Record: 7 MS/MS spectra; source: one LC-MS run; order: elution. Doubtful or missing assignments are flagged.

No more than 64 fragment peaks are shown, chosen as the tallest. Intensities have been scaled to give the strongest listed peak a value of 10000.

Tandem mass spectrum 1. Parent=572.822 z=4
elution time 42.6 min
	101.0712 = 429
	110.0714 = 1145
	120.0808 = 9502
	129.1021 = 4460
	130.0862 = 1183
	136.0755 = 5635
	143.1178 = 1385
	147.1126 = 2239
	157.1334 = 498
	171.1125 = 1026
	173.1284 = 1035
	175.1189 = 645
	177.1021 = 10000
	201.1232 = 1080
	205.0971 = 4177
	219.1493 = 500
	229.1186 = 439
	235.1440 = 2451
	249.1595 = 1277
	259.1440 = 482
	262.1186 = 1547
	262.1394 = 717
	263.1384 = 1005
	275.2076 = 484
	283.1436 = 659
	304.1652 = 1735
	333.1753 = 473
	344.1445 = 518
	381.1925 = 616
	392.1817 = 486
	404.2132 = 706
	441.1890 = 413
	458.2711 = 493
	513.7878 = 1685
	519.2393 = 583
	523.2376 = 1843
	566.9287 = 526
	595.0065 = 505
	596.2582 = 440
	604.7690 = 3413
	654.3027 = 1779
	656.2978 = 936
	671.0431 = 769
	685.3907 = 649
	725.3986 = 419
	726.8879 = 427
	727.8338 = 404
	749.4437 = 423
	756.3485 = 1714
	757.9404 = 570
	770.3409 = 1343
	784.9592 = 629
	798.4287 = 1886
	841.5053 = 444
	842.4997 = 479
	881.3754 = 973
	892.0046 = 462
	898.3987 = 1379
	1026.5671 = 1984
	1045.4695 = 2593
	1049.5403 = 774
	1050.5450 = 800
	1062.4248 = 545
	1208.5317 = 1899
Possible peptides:
1. LYDIDVAKVNTLIRPDGEKK selected as M+1 (0.90)
Peaks accounted for:
ion	m/z
y1-H2O	129.10
y1-NH3	130.09
Y immonium	136.08
y1	147.11
a2	249.16
b2-H2O	259.14
y2	275.21
b3	392.18
y16³⁺	595.01
y18³⁺	671.04
y12²⁺	685.39
y19³⁺	725.40
y13²⁺	749.44
y14²⁺	784.96
y16²⁺	892.00

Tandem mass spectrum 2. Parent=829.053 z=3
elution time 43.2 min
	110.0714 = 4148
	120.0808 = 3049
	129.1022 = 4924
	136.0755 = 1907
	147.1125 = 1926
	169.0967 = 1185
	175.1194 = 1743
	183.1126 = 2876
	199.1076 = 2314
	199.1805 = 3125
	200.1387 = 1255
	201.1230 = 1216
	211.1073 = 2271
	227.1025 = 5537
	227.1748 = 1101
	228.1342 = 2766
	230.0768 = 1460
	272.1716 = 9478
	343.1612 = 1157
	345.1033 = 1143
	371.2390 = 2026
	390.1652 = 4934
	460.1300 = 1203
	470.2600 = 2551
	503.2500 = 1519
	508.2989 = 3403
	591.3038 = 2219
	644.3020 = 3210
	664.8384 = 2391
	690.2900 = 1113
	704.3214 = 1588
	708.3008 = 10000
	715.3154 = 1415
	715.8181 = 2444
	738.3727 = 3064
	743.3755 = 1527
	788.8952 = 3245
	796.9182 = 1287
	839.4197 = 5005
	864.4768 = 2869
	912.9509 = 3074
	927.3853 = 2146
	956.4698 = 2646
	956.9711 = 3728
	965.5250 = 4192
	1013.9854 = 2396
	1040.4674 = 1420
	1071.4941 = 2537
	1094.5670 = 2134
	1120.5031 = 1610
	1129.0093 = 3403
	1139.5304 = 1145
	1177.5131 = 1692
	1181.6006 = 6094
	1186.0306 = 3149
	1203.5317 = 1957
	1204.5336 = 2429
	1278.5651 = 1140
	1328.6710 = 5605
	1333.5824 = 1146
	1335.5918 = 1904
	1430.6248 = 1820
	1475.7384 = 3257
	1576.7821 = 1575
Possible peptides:
1. INDDDSFTTFFSETGNGKHVPR selected as M+1 (0.99)
Peaks accounted for:
ion	m/z
H immonium	110.07
F immonium	120.08
y1	175.12
a2	200.14
b2-NH3	211.11
b2	228.13
internal-ND	230.08
y2	272.17
b3	343.16
internal-NDD	345.10
y3	371.24
internal-NDDD	460.13
y4	508.30
y11²⁺	591.30
y12²⁺	664.84
y13²⁺	738.37
y14²⁺	788.90
y15²⁺	839.42
y8	864.48
y16²⁺	912.95
y17²⁺	956.47
y17²⁺ 13C	956.97
y9	965.53
y18²⁺	1013.99
y19²⁺	1071.49
y10	1094.57
y20-NH3²⁺	1120.50
y20²⁺	1129.01
y21-NH3²⁺	1177.51
y11	1181.60
y21²⁺	1186.03
y12	1328.67
y13	1475.74
y14	1576.78

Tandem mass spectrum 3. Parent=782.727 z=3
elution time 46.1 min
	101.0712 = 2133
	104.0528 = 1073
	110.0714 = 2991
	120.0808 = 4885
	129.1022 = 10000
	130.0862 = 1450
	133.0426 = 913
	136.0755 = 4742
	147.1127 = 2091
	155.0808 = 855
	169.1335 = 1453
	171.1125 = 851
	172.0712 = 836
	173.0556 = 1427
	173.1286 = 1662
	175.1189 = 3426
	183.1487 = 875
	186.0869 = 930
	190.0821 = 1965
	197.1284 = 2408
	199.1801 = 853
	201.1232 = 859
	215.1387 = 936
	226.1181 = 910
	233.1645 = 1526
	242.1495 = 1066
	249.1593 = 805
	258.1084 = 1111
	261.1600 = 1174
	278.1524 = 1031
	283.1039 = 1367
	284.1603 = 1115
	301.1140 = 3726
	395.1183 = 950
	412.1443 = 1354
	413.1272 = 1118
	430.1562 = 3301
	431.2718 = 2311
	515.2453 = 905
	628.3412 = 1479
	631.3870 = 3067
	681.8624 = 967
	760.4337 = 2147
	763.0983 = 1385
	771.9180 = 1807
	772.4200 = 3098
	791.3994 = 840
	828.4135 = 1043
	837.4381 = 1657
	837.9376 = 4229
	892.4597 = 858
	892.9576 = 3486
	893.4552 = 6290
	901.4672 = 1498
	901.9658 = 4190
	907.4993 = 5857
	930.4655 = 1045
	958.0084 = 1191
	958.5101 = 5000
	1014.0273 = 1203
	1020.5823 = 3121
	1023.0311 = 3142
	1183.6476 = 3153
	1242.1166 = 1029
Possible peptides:
1. N[Deamidated]GQEIQMSGSKYIFESIGAKR selected as M+2 (0.85)
2. something unlisted (0.15)
Peaks accounted for:
ion	m/z
Q immonium	101.07
M immonium	104.05
F immonium	120.08
Y immonium	136.08
internal-IG	171.11
b2	173.06
internal-SI-CO	173.13
y1	175.12
internal-GQ	186.09
internal-SI	201.12
internal-IF-CO	233.16
internal-IQ	242.15
internal-QE	258.11
internal-IF	261.16
b3-H2O	283.10
b3	301.11
b4-H2O	412.14
b4-NH3	413.13
b4	430.16
y4	431.27
y6	631.39
y7	760.43
y14²⁺	771.92
y14²⁺ 13C	772.42
y15²⁺	837.44
y15²⁺ 13C	837.94
y16-H2O²⁺	892.46
y16-NH3²⁺	892.96
y16-NH3²⁺ 13C	893.46
y16²⁺	901.47
y16²⁺ 13C	901.97
y8	907.50
y17²⁺	958.01
y17²⁺ 13C	958.51
y9	1020.58
y10	1183.65

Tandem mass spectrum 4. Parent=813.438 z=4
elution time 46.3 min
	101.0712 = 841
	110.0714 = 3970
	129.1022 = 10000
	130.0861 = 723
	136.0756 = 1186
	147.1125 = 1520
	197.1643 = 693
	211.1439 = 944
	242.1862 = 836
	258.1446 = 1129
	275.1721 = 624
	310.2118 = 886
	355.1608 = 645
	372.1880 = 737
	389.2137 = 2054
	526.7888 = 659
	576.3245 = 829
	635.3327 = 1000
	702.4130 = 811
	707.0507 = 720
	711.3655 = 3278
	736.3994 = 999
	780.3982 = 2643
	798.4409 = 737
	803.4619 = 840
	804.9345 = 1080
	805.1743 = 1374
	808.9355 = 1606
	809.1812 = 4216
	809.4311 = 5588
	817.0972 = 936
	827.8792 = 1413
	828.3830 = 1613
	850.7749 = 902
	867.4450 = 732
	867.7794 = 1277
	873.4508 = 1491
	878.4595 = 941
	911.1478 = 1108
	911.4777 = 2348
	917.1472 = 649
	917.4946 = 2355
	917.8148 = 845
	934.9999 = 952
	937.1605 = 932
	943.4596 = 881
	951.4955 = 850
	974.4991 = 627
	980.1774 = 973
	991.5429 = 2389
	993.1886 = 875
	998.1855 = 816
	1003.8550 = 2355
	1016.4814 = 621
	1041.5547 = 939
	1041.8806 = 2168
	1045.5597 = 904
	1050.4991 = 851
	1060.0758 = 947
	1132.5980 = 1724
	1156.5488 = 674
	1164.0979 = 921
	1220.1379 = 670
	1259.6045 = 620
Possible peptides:
1. KLAEQELIETSERVQ[Deamidated]LLHSQNTSLINQK (0.65)
2. KLAEQ[Deamidated]ELIETSERVQLLHSQNTSLINQK (0.25)
The peaks do not settle the modification site.
Peaks accounted for for the leading candidate:
ion	m/z
Q immonium	101.07
H immonium	110.07
y1-H2O	129.10
y1-NH3	130.09
y1	147.11
b2	242.19
y2-NH3	258.14
y2	275.17
y3-NH3	372.19
y3	389.21
y11²⁺	635.33
y6	702.41
b18³⁺	707.05
y7	803.46
b14-H2O²⁺	804.93
precursor-H2O⁴⁺	808.94
precursor-NH3⁴⁺	809.18
precursor-NH3⁴⁺ 13C	809.43
b15²⁺	878.46
b24³⁺	917.15
b16²⁺	935.00
y24³⁺	937.16
y25³⁺	980.18
b17²⁺	991.54
y26³⁺	1003.86
y27³⁺	1041.55
y27³⁺ 13C	1041.88
y9	1045.56
b18²⁺	1060.08
y10	1132.60
y21²⁺	1220.14

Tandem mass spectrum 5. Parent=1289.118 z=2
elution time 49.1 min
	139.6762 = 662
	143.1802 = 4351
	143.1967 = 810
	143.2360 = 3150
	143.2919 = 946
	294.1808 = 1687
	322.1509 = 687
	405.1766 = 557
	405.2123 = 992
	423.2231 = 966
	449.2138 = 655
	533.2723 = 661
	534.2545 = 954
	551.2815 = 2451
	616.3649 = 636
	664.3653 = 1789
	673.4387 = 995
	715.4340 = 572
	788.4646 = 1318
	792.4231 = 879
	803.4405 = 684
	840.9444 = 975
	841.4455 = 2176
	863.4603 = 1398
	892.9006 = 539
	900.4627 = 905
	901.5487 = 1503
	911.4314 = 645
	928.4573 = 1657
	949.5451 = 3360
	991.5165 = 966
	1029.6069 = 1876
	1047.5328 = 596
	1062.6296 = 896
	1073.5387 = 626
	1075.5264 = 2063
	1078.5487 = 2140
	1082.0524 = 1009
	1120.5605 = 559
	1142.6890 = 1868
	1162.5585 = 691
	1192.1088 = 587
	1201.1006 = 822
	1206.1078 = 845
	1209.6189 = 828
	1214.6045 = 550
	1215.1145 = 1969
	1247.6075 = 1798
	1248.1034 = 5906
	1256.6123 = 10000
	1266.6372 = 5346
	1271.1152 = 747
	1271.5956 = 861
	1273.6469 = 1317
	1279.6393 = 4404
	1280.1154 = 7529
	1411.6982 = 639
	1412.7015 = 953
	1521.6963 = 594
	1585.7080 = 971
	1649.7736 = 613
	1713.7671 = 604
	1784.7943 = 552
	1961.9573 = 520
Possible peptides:
1. QAQRGSSNVFSM[Oxidation]FEQAQIQEFK selected as M+1 (0.99)
Peaks accounted for:
ion	m/z
y2	294.18
internal-FEQ	405.18
y3-H2O	405.21
y3	423.22
y4-H2O	533.27
y4-NH3	534.25
y4	551.28
y5	664.37
y6	792.42
y7	863.46
b16²⁺	892.90
a9	900.46
b9-NH3	911.43
b9	928.46
y8	991.52
a10	1047.53
b10	1075.53
y9	1120.56
b11	1162.56
precursor-CH4SO²⁺	1256.61
b14-CH4SO	1521.70
b14	1585.71
b15-CH4SO	1649.77
b15	1713.77
b16	1784.79

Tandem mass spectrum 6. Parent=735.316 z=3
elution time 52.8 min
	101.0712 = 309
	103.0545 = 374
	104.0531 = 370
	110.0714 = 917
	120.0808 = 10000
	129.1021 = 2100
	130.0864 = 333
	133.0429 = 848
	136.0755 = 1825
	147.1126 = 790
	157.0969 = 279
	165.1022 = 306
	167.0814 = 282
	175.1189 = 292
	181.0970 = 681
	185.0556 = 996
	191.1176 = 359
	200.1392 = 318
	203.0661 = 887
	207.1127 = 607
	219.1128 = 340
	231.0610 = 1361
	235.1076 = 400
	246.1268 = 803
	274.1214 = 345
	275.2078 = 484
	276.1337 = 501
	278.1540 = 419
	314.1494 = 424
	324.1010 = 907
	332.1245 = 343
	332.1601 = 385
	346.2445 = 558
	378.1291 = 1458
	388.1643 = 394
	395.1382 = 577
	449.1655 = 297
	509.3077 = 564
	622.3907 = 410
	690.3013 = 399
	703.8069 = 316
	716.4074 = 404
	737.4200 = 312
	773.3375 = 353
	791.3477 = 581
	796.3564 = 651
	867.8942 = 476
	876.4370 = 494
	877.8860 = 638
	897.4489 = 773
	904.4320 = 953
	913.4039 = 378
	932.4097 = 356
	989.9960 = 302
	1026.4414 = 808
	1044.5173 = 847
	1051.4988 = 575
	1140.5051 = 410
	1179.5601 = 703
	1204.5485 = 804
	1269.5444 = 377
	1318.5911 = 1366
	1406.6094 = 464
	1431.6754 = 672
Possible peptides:
1. DDFAYC[Carbamidomethyl]LNC[Carbamidomethyl]FC[Carbamidomethyl]DLYAKK selected as M+1 (0.99)
Peaks accounted for:
ion	m/z
F immonium	120.08
y1-H2O	129.10
y1-NH3	130.09
C(cam) immonium	133.04
Y immonium	136.08
y1	147.11
internal-FA-CO	191.12
internal-AK	200.14
a2	203.07
internal-AY-CO	207.11
internal-FA	219.11
b2	231.06
internal-AY	235.11
internal-C[Carbamidomethyl]L-CO	246.13
internal-C[Carbamidomethyl]L	274.12
y2	275.21
internal-YC[Carbamidomethyl]	324.10
y3	346.24
b3	378.13
internal-C[Carbamidomethyl]LN	388.16
internal-AYC[Carbamidomethyl]	395.14
b4	449.17
y4	509.31
y5	622.39
y6	737.42
y12²⁺	796.36
y13²⁺	877.89
y7	897.45
y14²⁺	913.40
y8	1044.52
y9	1204.55
y10	1318.59
y11	1431.68

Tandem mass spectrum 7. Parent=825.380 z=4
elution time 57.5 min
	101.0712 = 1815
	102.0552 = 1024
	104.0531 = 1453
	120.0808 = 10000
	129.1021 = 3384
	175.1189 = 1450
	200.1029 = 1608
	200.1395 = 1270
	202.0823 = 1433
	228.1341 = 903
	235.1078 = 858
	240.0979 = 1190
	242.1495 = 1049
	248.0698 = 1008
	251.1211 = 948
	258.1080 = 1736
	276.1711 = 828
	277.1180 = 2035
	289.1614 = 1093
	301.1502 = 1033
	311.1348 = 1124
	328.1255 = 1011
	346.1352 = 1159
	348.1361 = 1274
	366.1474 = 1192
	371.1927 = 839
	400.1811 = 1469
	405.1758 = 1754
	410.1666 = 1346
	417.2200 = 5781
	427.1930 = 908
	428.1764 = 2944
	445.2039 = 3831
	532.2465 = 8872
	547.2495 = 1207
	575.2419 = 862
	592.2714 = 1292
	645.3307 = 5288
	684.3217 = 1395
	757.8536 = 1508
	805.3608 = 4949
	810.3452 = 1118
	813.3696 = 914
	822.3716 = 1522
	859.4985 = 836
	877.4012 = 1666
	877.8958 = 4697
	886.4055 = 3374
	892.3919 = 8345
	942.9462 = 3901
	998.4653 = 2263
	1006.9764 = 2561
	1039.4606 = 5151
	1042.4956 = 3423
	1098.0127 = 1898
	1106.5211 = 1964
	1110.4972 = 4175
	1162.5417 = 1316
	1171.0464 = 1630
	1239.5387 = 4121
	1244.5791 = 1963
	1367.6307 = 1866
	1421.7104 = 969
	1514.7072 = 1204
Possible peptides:
1. GSSNVFSMFEQAQIQEFKEAFSC[Carbamidomethyl]IDQNR selected as M+1 (0.99)
Peaks accounted for:
ion	m/z
Q immonium	101.07
E immonium	102.06
M immonium	104.05
F immonium	120.08
y1	175.12
internal-QA	200.10
internal-SN	202.08
internal-FS	235.11
internal-EQ-H2O	240.10
internal-QI	242.15
internal-SC[Carbamidomethyl]	248.07
internal-EQ	258.11
internal-FK	276.17
internal-FE	277.12
y2	289.16
internal-SNV	301.15
b4-H2O	328.13
b4	346.14
internal-FSM-H2O	348.14
internal-FSM	366.15
internal-IQE	371.19
internal-FEQ	405.18
y3	417.22
b5-H2O	427.19
b5-NH3	428.18
b5	445.20
y4	532.25
b6-NH3	575.24
b6	592.27
y5	645.33
y11²⁺	684.32
y12²⁺	757.85
y6	805.36
b8	810.35
y13-H2O²⁺	813.37
y13²⁺	822.37
y14-H2O²⁺	877.40
y14-NH3²⁺	877.90
y14²⁺	886.41
y7	892.39
y15²⁺	942.95
y16-NH3²⁺	998.47
y16²⁺	1006.98
y8	1039.46
y17²⁺	1042.50
y18-NH3²⁺	1098.01
y18²⁺	1106.52
y9	1110.50
y19-NH3²⁺	1162.54
y19²⁺	1171.05
y10	1239.54
y20²⁺	1244.58
y11	1367.63
y12	1514.71

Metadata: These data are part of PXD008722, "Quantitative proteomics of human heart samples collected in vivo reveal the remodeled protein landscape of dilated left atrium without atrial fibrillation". The sample derives from Homo sapiens. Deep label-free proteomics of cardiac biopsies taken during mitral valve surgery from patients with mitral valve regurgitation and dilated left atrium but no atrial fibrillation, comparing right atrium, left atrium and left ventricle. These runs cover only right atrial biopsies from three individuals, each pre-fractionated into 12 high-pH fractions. The sample: material: right atrium biopsy; clinical group: mitral valve regurgitation; fraction: 5. The digest was prepared with trypsin. Run on Q Exactive, fragmented with HCD.